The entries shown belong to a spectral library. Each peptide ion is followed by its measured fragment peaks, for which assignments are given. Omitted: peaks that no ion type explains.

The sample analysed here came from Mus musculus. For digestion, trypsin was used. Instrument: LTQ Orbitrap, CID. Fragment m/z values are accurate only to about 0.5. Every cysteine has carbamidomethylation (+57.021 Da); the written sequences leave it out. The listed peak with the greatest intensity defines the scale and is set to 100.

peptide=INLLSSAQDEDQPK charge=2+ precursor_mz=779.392
(341.42,29) b3
(372.27,10) y3
(454.44,10) b4
(487.38,8) y4
(523.38,14) b5-18
(610.50,9) b6-18
(666.06,50) y12^2
(681.53,9) b7-18
(699.60,8) b7
(731.47,13) y6
(770.30,79) prec-18^2
(827.67,11) b8
(859.43,36) y7
(930.59,30) y8
(942.61,10) b9
(1017.52,51) y9
(1104.52,100) y10
(1105.60,19) y10 iso1
(1186.69,17) b11
(1217.64,29) y11
(1296.61,10) b12-18
(1314.57,36) b12
Confidence in the match: 99%

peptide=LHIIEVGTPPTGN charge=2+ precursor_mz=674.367
(468.20,9) y5-17
(477.36,6) b4
(485.31,98) y5
(486.28,16) y5 iso1
(586.30,4) y6
(606.39,10) b5
(607.49,5) b5 iso1
(643.38,21) y7
(644.55,6) y7 iso1
(665.55,42) prec-18^2
(705.57,26) b6
(706.54,7) b6 iso1
(742.51,11) y8
(762.50,6) b7
(845.60,14) b8-18
(846.56,5) b8-18 iso1
(863.61,100) b8
(864.56,35) b8 iso1
(871.41,8) y9
(872.37,4) y9 iso1
(942.56,3) b9-18
(1158.60,3) b11
Confidence in the match: 99%

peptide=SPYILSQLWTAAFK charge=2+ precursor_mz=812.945
(348.29,24) b3 or y3-17
(365.40,18) y3
(436.36,24) y4
(461.25,33) b4
(537.37,41) y5
(556.40,15) b5-18
(574.41,41) b5
(575.42,19) b5 iso1
(723.54,64) y6
(724.55,31) y6 iso1
(789.57,15) b7
(836.64,47) y7
(884.57,14) b8-18
(902.64,33) b8
(903.55,18) b8 iso1
(964.57,24) y8
(1051.65,100) y9
(1088.66,26) b9
(1164.70,87) y10
(1165.72,65) y10 iso1
(1242.77,16) b11-18
(1260.66,14) b11
(1277.85,19) y11
Confidence in the match: 99%

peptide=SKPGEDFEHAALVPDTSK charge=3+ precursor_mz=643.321
(520.03,2) y10^2
(547.35,5) y5
(549.90,5) b10^2
(571.97,12) y16^3
(585.46,8) b11^2
(614.43,3) b6
(658.10,2) y12^2
(691.61,6) b13^2
(759.53,4) y7
(797.62,3) b15^2
(830.63,3) y8
(831.62,2) y8 iso1
(857.27,100) y16^2
Confidence in the match: 99%